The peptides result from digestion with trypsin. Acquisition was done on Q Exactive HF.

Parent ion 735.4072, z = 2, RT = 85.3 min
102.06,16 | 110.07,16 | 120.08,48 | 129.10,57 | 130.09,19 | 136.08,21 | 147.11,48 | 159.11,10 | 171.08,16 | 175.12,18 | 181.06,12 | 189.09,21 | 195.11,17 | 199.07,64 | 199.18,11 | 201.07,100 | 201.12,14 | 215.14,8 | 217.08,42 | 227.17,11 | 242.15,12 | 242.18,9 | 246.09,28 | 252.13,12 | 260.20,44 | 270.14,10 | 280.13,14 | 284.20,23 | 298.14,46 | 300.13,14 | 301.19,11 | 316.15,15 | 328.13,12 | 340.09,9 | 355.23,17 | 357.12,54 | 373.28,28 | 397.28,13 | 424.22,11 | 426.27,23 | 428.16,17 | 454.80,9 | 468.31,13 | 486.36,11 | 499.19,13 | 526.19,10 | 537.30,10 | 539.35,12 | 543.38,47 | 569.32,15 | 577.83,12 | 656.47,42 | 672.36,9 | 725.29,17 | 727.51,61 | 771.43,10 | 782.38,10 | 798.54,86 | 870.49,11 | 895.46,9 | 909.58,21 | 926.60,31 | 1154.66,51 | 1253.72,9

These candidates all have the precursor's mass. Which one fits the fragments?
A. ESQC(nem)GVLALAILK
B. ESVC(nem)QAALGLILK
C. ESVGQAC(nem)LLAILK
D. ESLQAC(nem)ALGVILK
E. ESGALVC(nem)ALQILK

The answer is B, ESVC(nem)QAALGLILK.

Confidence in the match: 99%
Peak assignments: {"a1": 102.06, "y1-18": 129.10, "y1-17": 130.09, "y1": 147.11, "a2": 189.09, "b2-18": 199.07, "LI-28 internal": 199.18, "b2": 217.08, "LI internal": 227.17, "ALG internal": 242.15, "y2-18": 242.18, "y2": 260.20, "LGL internal": 284.20, "b3-18": 298.14, "b3": 316.15, "VC(nem) internal": 328.13, "ALGL internal": 355.23, "C(nem)Q internal": 357.12, "y3": 373.28, "LGLI internal": 397.28, "C(nem)QA internal": 428.16, "y4": 486.36, "C(nem)QAA internal": 499.19, "b4-18": 526.19, "y5": 543.38, "y10-17^2": 569.32, "y10^2": 577.83, "y6": 656.47, "b6-18": 725.29, "y7": 727.51, "y8": 798.54, "y9-17": 909.58, "y9": 926.60, "y10": 1154.66, "y11": 1253.72}